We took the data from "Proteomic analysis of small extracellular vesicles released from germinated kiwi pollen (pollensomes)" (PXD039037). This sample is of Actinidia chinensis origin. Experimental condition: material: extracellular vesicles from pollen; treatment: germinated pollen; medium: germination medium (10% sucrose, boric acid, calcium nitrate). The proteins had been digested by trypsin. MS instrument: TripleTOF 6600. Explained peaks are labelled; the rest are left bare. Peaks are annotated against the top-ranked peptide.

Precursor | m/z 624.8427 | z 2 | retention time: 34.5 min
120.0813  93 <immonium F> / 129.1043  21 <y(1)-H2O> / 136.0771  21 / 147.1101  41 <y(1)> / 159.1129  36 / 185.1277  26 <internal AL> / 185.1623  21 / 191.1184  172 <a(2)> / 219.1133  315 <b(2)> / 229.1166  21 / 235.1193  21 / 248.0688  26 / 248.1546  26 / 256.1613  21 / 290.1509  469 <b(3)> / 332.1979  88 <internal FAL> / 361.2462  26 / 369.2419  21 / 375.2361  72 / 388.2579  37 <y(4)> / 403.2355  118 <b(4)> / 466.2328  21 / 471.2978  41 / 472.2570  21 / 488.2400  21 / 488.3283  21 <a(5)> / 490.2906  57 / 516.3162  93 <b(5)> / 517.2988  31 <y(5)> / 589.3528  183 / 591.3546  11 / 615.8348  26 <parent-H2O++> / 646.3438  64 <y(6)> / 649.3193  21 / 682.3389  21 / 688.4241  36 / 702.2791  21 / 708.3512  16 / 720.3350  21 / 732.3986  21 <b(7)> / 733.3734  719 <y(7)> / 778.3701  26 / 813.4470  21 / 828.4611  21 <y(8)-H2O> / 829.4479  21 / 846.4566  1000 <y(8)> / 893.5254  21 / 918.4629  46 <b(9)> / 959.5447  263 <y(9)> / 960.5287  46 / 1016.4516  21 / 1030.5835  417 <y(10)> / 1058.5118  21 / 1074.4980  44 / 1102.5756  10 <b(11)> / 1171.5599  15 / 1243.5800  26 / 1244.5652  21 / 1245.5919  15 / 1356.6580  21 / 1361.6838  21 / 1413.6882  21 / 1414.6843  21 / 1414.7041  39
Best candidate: AFALLSEEGIAK
Chance of being right: 99%
Mods: none
Precursor error: -4.2 ppm
Bonds covered: 9 of 11
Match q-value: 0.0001
Source protein: Alanine--tRNA ligase (CEY00_Acc20442, A0A2R6Q9L5)
Organism: Actinidia chinensis
Residues whose order the peaks leave open: A1-F2, I10-A11